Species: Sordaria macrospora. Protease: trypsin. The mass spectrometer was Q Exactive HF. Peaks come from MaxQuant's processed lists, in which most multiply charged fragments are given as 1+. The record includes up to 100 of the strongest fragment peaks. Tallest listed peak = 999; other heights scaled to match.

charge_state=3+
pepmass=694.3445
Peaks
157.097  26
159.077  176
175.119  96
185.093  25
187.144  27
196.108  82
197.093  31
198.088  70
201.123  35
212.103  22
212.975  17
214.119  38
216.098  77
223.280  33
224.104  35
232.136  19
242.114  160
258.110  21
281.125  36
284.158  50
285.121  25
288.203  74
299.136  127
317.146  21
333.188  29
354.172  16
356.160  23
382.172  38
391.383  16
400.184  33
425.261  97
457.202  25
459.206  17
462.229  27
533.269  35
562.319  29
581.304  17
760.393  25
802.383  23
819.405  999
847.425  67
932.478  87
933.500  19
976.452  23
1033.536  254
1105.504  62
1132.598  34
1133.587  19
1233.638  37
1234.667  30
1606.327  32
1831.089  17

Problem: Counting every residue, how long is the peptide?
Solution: Residue count: 20.

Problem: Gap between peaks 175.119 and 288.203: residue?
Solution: The gap comes to 113.084. The residue that fits is leucine or isoleucine (L/I), residue mass 113.084.

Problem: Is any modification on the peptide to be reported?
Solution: Yes: carbamidomethylation on C16.

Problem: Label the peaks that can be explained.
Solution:
- b2, 159.08
- y1, 175.12
- int(SQ-18), 198.09
- int(TV), 201.12
- int(SQ), 216.10
- b3-18, 242.11
- y2, 288.20
- b4-18, 299.14
- b4, 317.15
- b5-18, 400.18
- y3, 425.26
- b6-18, 457.20
- y4, 562.32
- y13^2, 760.39
- y6-17, 802.38
- y6, 819.41
- y7, 932.48
- y8, 1033.54
- y9, 1132.60
- y10, 1233.64

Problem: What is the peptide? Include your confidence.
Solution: GTTGTGSASQTVTIPC[Carbamidomethyl]HHIR (99%)